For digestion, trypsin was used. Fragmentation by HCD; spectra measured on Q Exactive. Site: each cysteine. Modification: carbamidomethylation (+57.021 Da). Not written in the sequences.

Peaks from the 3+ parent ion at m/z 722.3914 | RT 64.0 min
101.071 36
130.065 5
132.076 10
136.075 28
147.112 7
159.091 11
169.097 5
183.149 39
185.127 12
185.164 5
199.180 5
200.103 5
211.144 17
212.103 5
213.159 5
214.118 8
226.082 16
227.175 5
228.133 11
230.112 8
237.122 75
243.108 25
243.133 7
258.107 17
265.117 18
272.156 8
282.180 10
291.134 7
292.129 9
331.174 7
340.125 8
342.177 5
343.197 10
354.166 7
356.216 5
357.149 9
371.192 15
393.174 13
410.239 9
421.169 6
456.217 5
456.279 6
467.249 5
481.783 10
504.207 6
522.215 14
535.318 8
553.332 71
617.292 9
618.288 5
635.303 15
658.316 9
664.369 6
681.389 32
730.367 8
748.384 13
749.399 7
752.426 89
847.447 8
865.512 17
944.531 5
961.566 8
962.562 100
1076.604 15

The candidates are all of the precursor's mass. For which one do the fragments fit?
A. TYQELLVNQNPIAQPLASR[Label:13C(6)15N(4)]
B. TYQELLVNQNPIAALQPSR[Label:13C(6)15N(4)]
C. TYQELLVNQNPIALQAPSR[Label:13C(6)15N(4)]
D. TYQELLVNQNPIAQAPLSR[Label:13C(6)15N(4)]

A
Counting the matched b and y ions gives 17 for A, 14 for B, 14 for C and 15 for D.

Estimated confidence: 0.99
Explained peaks: 101.071 is imm(Q) | 136.075 is imm(Y) | 183.149 is internal-PI-CO | 185.127 is y1 | 185.164 is internal-LV-CO | 199.180 is internal-LL-CO | 200.103 is internal-AQ | 211.144 is internal-PI | 212.103 is internal-NP | 213.159 is internal-LV | 214.118 is internal-VN | 227.175 is internal-LL | 230.112 is internal-QE-CO | 237.122 is a2 | 243.108 is internal-NQ | 243.133 is internal-EL | 258.107 is internal-QE | 265.117 is b2 | 272.156 is y2 | 282.180 is internal-PIA | 292.129 is internal-YQ | 342.177 is internal-VNQ | 343.197 is y3 | 356.216 is internal-ELL | 357.149 is internal-NQN | 371.192 is internal-QEL | 393.174 is b3 | 410.239 is internal-PIAQ | 421.169 is internal-YQE | 456.217 is internal-VNQN | 456.279 is y4 | 481.783 is y9++ | 504.207 is b4-H2O | 522.215 is b4 | 535.318 is y5-H2O | 553.332 is y5 | 617.292 is b5-H2O | 635.303 is b5 | 664.369 is y6-NH3 | 681.389 is y6 | 730.367 is b6-H2O | 748.384 is b6 | 752.426 is y7 | 847.447 is b7 | 865.512 is y8 | 962.562 is y9 | 1076.604 is y10